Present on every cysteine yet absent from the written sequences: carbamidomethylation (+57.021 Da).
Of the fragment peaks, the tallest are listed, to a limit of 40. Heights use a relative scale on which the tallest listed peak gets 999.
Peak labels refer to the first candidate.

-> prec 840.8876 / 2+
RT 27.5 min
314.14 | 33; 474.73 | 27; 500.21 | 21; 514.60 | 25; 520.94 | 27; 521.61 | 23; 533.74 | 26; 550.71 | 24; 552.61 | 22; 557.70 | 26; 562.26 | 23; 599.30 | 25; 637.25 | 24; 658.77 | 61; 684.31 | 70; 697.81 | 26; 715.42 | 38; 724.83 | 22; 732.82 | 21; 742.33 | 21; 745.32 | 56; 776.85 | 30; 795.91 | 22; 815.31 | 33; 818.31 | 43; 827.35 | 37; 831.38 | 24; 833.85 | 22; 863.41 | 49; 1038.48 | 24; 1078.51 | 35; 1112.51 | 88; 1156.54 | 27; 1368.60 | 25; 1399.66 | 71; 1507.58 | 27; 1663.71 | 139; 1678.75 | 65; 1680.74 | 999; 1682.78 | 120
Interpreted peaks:
562.26,y(4)
863.41,y(7) +TSL
684.31,y(11)++
776.85,y(13)++ +AN
314.14,b(4)
732.82,y(12)-NH3++
637.25,b(7)-H2O
1680.74,parent
Candidate peptides:
1. AGANPDEYTSLDWNK 90%
PTMs: none
Calculated monoisotopic mass: 1679.7427 Da
Precursor error: +10.7 ppm
Intensity explained: 50%
Backbone bonds with an ion: 4 of 14
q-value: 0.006
Protein: Protein transport protein SEC31 (PDIGIT_LOCUS12318, A0A9W4XVD1)
Residues: 163-177
Taxon: Periconia digitata
Measured neutral mass: 1679.761 Da
Residues the ladder does not order: A1-G2, A3-N4, P5-Y8, T9-L11, D12-K15

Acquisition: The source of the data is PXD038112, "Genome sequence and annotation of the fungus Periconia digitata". Species sampled: Periconia digitata. The sample: strain: Y3 (CNCM I-4278); material: mycelium. Protease used: trypsin. The spectra were recorded on timsTOF Pro.